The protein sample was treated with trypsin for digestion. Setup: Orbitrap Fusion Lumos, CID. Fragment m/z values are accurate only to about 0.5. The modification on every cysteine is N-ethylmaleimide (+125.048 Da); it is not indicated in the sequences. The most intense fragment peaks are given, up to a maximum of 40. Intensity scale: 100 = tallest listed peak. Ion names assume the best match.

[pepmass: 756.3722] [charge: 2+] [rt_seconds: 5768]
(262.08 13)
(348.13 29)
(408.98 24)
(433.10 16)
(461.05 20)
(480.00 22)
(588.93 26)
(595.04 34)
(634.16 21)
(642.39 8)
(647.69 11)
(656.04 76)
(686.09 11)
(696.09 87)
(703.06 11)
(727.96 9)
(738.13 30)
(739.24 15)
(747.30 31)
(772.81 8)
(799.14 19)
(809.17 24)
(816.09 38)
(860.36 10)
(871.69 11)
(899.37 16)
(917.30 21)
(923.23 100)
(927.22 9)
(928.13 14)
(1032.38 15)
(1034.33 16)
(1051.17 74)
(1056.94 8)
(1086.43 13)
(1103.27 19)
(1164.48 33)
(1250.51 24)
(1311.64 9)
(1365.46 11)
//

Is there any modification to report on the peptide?
None.

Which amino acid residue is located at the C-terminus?
That is lysine (K).

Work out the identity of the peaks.
y2+	262.08
y3+	408.98
y4+	480.00
y5+	595.04
y6+	696.09
y7+	809.17
y8+	923.23
y9+	1051.17
y10+	1164.48
y11++	656.04
b4+	461.05
b6+	703.06
b7+	816.09
b8+	917.30
b9+	1032.38
b10+	1103.27
b11+	1250.51
b12+	1365.46
y9-NH3+	1034.33
b6-NH3+	686.09
b7-NH3+	799.14
a4+	433.10
precursor-H2O++	747.30

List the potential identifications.
* AEFLQNITDAFDK [99%]

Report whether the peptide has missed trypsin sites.
Zero.

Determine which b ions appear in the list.
b4, b6, b7, b8, b9, b10, b11 and b12.